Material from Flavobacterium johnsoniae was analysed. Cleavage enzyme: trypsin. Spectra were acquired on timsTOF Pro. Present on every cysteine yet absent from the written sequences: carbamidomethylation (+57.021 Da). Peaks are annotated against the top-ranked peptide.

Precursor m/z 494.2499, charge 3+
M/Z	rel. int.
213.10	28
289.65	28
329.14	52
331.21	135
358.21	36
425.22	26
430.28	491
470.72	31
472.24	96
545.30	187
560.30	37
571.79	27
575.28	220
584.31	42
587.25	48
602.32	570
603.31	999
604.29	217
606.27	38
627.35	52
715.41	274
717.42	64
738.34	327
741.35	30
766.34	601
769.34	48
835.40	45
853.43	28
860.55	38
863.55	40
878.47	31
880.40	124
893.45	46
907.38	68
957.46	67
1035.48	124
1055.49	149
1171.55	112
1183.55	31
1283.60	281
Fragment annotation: {"331.21": "y3", "358.21": "y7++", "430.28": "y4", "472.24": "b4", "545.30": "y5", "584.31": "y6-H2O", "602.32": "y6", "604.29": "b11++", "715.41": "y7", "738.34": "a6", "766.34": "b6", "878.47": "y8"}
First choice: MRPSMYIGDVGVR (high)
Modifications: none
Formula: C63H105N19O18S2
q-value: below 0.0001
Protein: DNA gyrase subunit B (gyrB, A0A1M7C1Y7)
Taxon: Flavobacterium johnsoniae
Observed mass: 1479.728 Da